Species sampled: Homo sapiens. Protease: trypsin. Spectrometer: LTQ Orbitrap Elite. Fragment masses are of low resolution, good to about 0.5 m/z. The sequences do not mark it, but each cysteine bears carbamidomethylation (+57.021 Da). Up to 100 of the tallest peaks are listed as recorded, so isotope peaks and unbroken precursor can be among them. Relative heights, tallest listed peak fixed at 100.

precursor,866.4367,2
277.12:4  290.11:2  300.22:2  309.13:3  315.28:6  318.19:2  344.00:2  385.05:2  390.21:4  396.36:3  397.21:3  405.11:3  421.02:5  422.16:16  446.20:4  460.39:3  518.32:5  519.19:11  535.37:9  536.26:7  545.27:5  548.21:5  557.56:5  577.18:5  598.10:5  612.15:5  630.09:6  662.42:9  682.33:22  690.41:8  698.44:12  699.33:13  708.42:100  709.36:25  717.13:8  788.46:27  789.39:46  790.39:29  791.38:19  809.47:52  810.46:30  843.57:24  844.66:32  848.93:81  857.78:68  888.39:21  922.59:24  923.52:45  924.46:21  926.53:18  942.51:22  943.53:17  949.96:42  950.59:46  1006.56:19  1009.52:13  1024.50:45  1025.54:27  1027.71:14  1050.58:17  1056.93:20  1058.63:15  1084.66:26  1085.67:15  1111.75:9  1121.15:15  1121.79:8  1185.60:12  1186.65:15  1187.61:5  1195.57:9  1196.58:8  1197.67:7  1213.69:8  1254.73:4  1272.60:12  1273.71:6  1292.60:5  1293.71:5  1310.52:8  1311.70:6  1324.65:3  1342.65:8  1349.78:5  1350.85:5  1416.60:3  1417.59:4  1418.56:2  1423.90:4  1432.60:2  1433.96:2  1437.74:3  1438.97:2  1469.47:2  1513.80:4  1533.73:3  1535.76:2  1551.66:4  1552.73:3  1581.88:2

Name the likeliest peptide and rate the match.
1) VAECSTGTLDYILQR[Label:13C(6)] - 0.99

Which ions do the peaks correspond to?
| m/z | ion |
|---|---|
| 300.22 | b(3)+ |
| 309.13 | y(2)+ |
| 422.16 | y(3)+ |
| 518.32 | y(4)-NH3+ |
| 519.19 | a(5)+ |
| 535.37 | y(4)+ |
| 698.44 | y(5)+ |
| 717.13 | y(12)++ |
| 788.46 | b(8)-H2O+ |
| 857.78 | precursor-H2O++ |
| 926.53 | y(7)+ |
| 1009.52 | y(8)-H2O+ |
| 1027.71 | y(8)+ |
| 1084.66 | y(9)+ |
| 1085.67 | y(9)+ iso1 |
| 1185.60 | y(10)+ |
| 1254.73 | y(11)-H2O+ |
| 1272.60 | y(11)+ |
| 1273.71 | y(11)+ iso1 |
| 1292.60 | b(12)-H2O+ |
| 1310.52 | b(12)+ |
| 1311.70 | b(12)+ iso1 |
| 1432.60 | y(12)+ |
| 1533.73 | b(14)-H2O+ |
| 1551.66 | b(14)+ |
| 1552.73 | b(14)+ iso1 |